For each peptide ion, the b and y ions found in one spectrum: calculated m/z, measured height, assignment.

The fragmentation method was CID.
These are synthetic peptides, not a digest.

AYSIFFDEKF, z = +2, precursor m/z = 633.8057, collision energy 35
235.108	219	b2
294.181	160	y2
322.140	162	b3
343.163	1	y5^2
416.697	18	y6^2
423.224	122	y3
435.224	140	b4
473.239	2	y7^2
516.755	49	y8^2
538.251	255	y4
551.266	155	b9^2
582.292	188	b5
598.287	37	y9^2
685.319	505	y5
729.361	293	b6
832.388	999	y6
844.388	103	b7
945.472	242	y7
973.430	232	b8
1032.504	908	y8
1101.525	804	b9
1195.567	4	y9

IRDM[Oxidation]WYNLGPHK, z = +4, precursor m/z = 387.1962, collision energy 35
147.113	72	y1
184.448	11	y5^3
191.116	35	y3^2
193.113	22	b3^2
219.627	50	y4^2
222.462	1	y6^3
266.631	127	b4^2
270.192	135	b2
276.169	56	y5^2
284.172	39	y2
333.190	320	y6^2
338.843	68	y8^3
359.671	218	b5^2
381.224	332	y3
414.722	810	y7^2
426.197	403	y10^3
438.246	197	y4
441.202	46	b6^2
467.224	177	b11^3
478.231	999	y11^3
498.224	258	b7^2
507.761	399	y8^2
532.255	106	b4
551.330	79	y5
554.766	18	b8^2
581.279	22	y9^2
583.277	13	b9^2
638.793	65	y10^2
665.373	42	y6
700.332	8	b11^2
718.334	49	b5
828.436	10	y7
881.397	13	b6
995.440	11	b7
1014.516	2	y8

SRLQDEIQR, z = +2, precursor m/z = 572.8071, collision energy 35
175.119	69	y1
244.140	55	b2
300.659	1	b5^2
303.178	39	y2
330.669	1	y5^2
357.224	38	b3
365.180	5	b6^2
394.698	2	y6^2
416.262	235	y3
421.722	5	b7^2
451.241	13	y7^2
485.283	76	b4
485.751	76	b8^2
529.291	35	y8^2
545.304	939	y4
600.310	999	b5
660.331	168	y5
729.353	287	b6
788.390	114	y6
842.437	148	b7
901.474	227	y7
970.495	176	b8
1057.575	1	y8

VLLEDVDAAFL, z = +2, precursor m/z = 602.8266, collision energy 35
213.160	20	b2
279.170	456	y2
326.244	5	b3
350.207	55	y3
421.245	58	y4
455.286	50	b4
536.271	663	y5
570.313	136	b5
635.340	84	y6
669.382	465	b6
750.367	71	y7
784.409	101	b7
855.446	125	b8
879.409	57	y8
926.483	999	b9
992.494	10	y9
1073.551	479	b10
1105.578	5	y10

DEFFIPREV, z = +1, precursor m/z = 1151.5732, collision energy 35
392.145	28	b3
403.230	2	y3
500.283	85	y4
539.214	24	b4
613.367	21	y5
652.298	7	b5
760.435	33	y6
905.452	59	b7
907.504	536	y7
1034.494	67	b8
1036.546	999	y8

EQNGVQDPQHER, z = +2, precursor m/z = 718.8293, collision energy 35
258.108	14	b2
304.162	40	y2
372.151	13	b3
391.183	2	y6^2
429.173	8	b4
441.220	75	y3
455.212	4	y7^2
504.746	12	y8^2
528.241	51	b5
533.257	46	y9^2
567.252	4	b10^2
569.279	20	y4
590.279	153	y10^2
654.308	41	y11^2
656.300	37	b6
666.332	999	y5
771.327	180	b7
781.359	193	y6
909.417	295	y7
996.438	25	b9
1008.486	30	y8
1065.507	62	y9
1133.497	44	b10
1179.550	54	y10
1262.540	34	b11

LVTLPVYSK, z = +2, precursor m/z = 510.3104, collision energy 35
147.113	3	y1
213.160	277	b2
234.145	14	y2
297.168	14	y5^2
314.207	61	b3
397.208	25	y3
404.234	30	y7^2
427.292	81	b4
453.768	22	y8^2
496.277	25	y4
524.344	3	b5
593.329	271	y5
623.413	16	b6
706.413	82	y6
786.476	9	b7
807.461	999	y7
873.508	12	b8
906.529	12	y8

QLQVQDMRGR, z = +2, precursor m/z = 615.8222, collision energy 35
175.119	7	y1
232.140	30	y2
242.150	28	b2
370.208	56	b3
388.242	18	y3
431.222	26	y7^2
469.277	105	b4
495.251	55	y8^2
500.256	46	b8^2
519.282	322	y4
528.766	57	b9^2
597.336	999	b5
634.309	41	y5
712.362	49	b6
762.368	33	y6
843.403	17	b7
861.436	24	y7
989.495	31	y8
999.504	17	b8
1056.526	47	b9
1102.579	23	y9

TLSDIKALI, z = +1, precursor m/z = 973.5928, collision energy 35
316.223	9	y3
417.198	40	b4
444.318	94	y4
530.282	119	b5
557.402	88	y5
658.377	67	b6
672.429	11	y6
729.414	501	b7
759.461	32	y7
842.498	999	b8

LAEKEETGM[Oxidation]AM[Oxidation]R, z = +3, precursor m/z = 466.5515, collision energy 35
175.119	16	y1
185.128	216	b2
197.099	9	y3^2
221.637	2	b4^2
270.617	51	y4^2
286.158	5	b5^2
299.128	60	y5^2
314.171	26	b3
322.154	38	y2
349.652	77	y6^2
393.191	214	y3
401.203	1	b7^2
414.173	6	y7^2
442.266	6	b4
478.694	5	y8^2
540.227	96	y4
571.309	13	b5
597.248	101	y5
607.263	999	y10^2
612.268	17	b11^2
642.782	783	y11^2
698.296	24	y6
700.351	51	b6
801.399	48	b7
827.339	5	y7
858.420	33	b8
956.381	10	y8
1005.456	3	b9
1076.493	1	b10

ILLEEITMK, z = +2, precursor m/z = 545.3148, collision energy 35
227.175	269	b2
278.153	19	y2
311.167	1	y5^2
340.259	44	b3
379.201	74	y3
432.231	82	y7^2
469.302	30	b4
488.773	20	y8^2
492.285	30	y4
598.345	24	b5
621.328	81	y5
711.429	41	b6
750.370	224	y6
812.476	17	b7
863.454	999	y7
943.517	11	b8
976.538	60	y8

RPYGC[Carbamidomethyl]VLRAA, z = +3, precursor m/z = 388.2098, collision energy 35
159.100	2	y3^2
161.092	13	y2
209.116	1	b3^2
215.642	113	y4^2
254.161	188	b2
265.176	144	y5^2
317.642	525	b5^2
345.192	75	y6^2
367.176	607	b6^2
373.703	50	y7^2
417.224	22	b3
423.718	169	b7^2
430.277	999	y4
455.234	237	y8^2
474.246	35	b4
501.769	47	b8^2
503.761	5	y9^2
529.346	318	y5
537.287	78	b9^2
634.277	200	b5
689.376	5	y6
733.345	53	b6
746.398	2	y7